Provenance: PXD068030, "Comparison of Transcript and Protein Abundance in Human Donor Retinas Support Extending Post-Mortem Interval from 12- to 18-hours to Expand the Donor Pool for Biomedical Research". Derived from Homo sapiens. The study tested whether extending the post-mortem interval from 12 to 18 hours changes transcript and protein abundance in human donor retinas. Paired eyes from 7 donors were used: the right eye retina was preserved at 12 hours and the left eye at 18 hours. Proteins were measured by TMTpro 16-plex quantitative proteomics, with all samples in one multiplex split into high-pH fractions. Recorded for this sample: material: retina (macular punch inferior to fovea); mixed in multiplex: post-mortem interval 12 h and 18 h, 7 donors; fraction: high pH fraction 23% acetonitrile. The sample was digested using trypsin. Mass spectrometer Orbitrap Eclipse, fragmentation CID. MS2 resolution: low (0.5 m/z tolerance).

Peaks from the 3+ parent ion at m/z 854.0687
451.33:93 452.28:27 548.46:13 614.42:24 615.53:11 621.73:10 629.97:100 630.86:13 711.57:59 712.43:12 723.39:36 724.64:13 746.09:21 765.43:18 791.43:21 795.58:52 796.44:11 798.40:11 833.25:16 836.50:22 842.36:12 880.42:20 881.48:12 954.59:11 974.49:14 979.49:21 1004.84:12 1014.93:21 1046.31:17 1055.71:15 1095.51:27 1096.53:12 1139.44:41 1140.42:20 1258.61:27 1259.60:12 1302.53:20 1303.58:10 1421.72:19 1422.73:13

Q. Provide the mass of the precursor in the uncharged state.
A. With 1.00728 as the proton mass, (m/z − 1.00728) × 3 = 2559.184 Da.

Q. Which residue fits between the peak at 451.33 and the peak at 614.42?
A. Here the gap is 163.09, a match for tyrosine (Y) with its residue mass of 163.06.

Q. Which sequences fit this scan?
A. (+304.21)-FTAVEDQYYC(+57.02)VDC(+47.98)YK(+304.21)
Confidence: 90%

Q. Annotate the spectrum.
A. {"y1": 451.33, "b7^2+": 548.46, "y2": 614.42, "y2 13C": 615.53, "b8^2+": 629.97, "b9^2+": 711.57, "b4": 723.39, "y3": 765.43, "b10^2+": 791.43, "y4": 880.42, "y4 13C": 881.48, "y5": 979.49, "y13^2+": 1004.84, "b14^2+": 1055.71, "b7": 1095.51, "b7 13C": 1096.53, "y6": 1139.44, "y6 13C": 1140.42, "b8": 1258.61, "b8 13C": 1259.60, "y7": 1302.53, "y7 13C": 1303.58, "b9": 1421.72, "b9 13C": 1422.73}

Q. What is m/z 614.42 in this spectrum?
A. At m/z 614.42 the ion is y2, which denotes the last 2 residues (YK), charge 1+.